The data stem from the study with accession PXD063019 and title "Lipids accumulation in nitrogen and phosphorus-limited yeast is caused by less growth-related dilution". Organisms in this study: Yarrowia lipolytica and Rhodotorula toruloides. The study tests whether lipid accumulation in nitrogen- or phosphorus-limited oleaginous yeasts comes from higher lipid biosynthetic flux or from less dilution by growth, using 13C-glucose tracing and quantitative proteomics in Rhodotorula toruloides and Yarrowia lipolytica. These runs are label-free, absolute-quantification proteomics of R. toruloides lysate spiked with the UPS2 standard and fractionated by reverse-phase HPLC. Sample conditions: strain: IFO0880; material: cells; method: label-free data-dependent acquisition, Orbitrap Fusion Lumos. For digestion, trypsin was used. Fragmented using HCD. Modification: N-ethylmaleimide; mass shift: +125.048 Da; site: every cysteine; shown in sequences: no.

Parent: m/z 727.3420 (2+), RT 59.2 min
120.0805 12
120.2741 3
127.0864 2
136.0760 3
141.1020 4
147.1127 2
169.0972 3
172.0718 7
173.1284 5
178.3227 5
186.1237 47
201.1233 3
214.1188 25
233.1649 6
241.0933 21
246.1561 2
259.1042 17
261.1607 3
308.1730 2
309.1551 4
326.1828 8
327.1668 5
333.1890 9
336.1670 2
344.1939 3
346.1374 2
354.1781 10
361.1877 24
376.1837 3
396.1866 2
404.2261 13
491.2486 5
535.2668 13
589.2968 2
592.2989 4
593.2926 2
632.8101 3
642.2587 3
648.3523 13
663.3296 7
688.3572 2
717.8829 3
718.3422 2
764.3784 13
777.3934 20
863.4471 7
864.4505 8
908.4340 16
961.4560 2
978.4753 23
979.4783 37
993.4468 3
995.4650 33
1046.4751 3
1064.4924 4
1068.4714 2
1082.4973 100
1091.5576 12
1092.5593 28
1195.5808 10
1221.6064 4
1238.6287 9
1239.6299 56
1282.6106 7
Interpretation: GNSISSMELMASRA
Probability correct: 99%
Molecular formula: C57H100N18O22S2; Monoisotopic mass: 1452.6701 Da; Precursor mass error: -0.4 ppm; Share of listed intensity explained: 43%; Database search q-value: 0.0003; Measured neutral mass: 1452.669 Da
Assignments: 246.16 = y2, 333.19 = y3, 404.23 = y4, 535.27 = y5, 648.35 = y6, 777.39 = y7, 908.43 = y8, 995.47 = y9, 1082.50 = y10, 1195.58 = y11, 1282.61 = y12, 172.07 = b2, 259.10 = b3, 1064.49 = y10-H2O, 632.81 = y12-H2O(2+), 241.09 = b3-H2O, 354.18 = b4-H2O, 718.34 = p-H2O(2+), 173.13 = internal SI-CO, 201.12 = internal SI
Probable co-eluting peptide: NVFIDVTATDQTK (2+), giving 147.11 = y1, 214.12 = b2, 361.19 = b3, 491.25 = y4, 589.30 = b5, 592.30 = y5, 663.33 = y6, 764.38 = y7, 863.45 = y8, 978.48 = y9, 1091.56 = y10, 1238.63 = y11